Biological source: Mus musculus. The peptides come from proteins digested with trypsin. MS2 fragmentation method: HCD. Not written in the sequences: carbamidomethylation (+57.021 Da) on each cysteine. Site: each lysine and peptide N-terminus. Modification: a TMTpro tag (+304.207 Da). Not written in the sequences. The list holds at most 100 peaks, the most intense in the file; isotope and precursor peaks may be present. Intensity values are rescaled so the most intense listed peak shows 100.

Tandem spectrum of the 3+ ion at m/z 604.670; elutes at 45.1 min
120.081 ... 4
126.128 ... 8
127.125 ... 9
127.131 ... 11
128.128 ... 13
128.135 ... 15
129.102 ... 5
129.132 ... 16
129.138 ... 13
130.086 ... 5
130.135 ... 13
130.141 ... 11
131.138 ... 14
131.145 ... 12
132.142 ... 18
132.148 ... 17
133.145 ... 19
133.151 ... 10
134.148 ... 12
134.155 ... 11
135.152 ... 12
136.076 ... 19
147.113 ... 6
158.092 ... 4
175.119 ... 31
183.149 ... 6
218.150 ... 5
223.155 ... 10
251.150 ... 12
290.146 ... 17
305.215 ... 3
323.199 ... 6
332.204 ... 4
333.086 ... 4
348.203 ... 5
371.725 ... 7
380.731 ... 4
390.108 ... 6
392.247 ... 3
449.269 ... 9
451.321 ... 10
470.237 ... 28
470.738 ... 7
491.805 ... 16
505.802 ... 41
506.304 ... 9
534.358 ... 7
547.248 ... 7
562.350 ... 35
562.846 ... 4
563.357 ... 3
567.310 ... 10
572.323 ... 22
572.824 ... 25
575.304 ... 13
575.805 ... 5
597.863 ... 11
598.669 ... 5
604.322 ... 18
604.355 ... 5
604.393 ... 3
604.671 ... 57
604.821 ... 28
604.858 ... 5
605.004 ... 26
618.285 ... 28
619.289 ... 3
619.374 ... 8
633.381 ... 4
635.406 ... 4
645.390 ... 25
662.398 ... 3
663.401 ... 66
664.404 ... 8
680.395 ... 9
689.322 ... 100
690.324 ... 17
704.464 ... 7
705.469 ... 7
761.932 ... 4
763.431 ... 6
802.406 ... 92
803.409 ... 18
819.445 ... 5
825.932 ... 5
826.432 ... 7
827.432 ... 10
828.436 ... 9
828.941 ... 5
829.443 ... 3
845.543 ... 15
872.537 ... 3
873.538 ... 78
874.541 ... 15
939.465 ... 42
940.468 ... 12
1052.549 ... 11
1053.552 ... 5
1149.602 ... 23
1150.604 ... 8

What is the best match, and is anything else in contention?
SGLTPLHLAAQEDR [near certain, 99%]

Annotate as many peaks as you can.
reporter	126.128
reporter	127.125
reporter	127.131
reporter	128.128
reporter	128.135
reporter	129.132
reporter	129.138
reporter	130.135
reporter	130.141
reporter	131.138
reporter	131.145
reporter	132.142
reporter	132.148
reporter	133.145
reporter	133.151
reporter	134.148
reporter	134.155
reporter	135.152
y1-NH3	158.092
y1	175.119
int(LH-CO)	223.155
int(LH)	251.150
y2	290.146
intact tag	305.215
int(PLH)	348.203
b1	392.247
b2	449.269
y8 2+	470.237
y8 2+ iso1	470.738
b7 2+	505.802
b7 2+ iso1	506.304
a3	534.358
y4	547.248
b3	562.350
b3 iso1	563.357
y10 2+	575.304
y10 2+ iso1	575.805
b9 2+	597.863
precursor-H2O 3+	598.669
precursor 3+	604.671
precursor 3+ iso1	605.004
y5	618.285
y5 iso1	619.289
b10 2+	633.381
a4	635.406
b4-H2O	645.390
b4	663.401
b4 iso1	664.404
y6	689.322
y6 iso1	690.324
b12 2+	761.932
y7	802.406
y7 iso1	803.409
b13 2+	819.445
a6	845.543
b6	873.538
b6 iso1	874.541
y8	939.465
y8 iso1	940.468
y9	1052.549
y9 iso1	1053.552
y10	1149.602
y10 iso1	1150.604

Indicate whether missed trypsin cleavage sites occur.
There are none.

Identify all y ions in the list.
y1, y2, y4, y5, y6, y7, y8, y9 and y10.